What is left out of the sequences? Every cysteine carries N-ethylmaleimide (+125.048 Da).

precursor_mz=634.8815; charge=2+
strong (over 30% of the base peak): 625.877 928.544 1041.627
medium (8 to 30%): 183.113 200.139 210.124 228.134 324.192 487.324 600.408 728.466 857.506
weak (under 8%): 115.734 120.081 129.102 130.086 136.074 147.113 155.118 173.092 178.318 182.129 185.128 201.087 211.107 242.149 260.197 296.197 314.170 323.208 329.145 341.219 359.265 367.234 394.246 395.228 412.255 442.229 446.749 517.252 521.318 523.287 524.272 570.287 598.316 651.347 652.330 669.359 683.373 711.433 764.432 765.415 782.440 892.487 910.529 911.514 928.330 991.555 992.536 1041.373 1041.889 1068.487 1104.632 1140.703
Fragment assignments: 147.113: y1 +K, 260.197: y2 +L, 359.265: y3 +V, 487.324: y4 +Q, 600.408: y5 +I, 728.466: y6 +Q, 857.506: y7 +E, 928.544: y8 +A, 1041.627: y9 +I, 521.318: y9²⁺, 1140.703: y10 +V, 228.134: b2 +QV, 341.219: b3 +I, 412.255: b4 +A, 669.359: b6 +EQ, 782.440: b7 +I, 129.102: y1-H2O, 130.086: y1-NH3, 711.433: y6-NH3, 910.529: y8-H2O, 911.514: y8-NH3, 210.124: b2-H2O, 211.107: b2-NH3, 323.208: b3-H2O, 324.192: b3-NH3, 394.246: b4-H2O, 395.228: b4-NH3, 523.287: b5-H2O, 524.272: b5-NH3, 651.347: b6-H2O, 652.330: b6-NH3, 764.432: b7-H2O, 765.415: b7-NH3, 892.487: b8-H2O, 991.555: b9-H2O, 992.536: b9-NH3, 1104.632: b10-H2O, 200.139: a2, 625.877: prec-H2O²⁺, 173.092: internal AE-CO, 185.128: internal IA, 201.087: internal AE, 242.149: internal QI, 314.170: internal IAE, 329.145: internal AEQ, 442.229: internal IAEQ
Top hit: QVIAEQIQVLK
Certainty: very high
Other contenders: none
Modifications: none | Calculated monoisotopic mass: 1267.7500 Da | Precursor error: -1.2 ppm | Share of listed intensity explained: 91% | Bond coverage: 10 of 10 | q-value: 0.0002 | Order not shown by the fragments: none

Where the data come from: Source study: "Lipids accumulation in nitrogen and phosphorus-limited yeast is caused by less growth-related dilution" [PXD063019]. Species in the dataset: Yarrowia lipolytica and Rhodotorula toruloides. Sample details: strain: IFO0880; material: cells; method: label-free data-dependent acquisition, Orbitrap Fusion Lumos. Proteolysis: trypsin. Fragmentation type: HCD.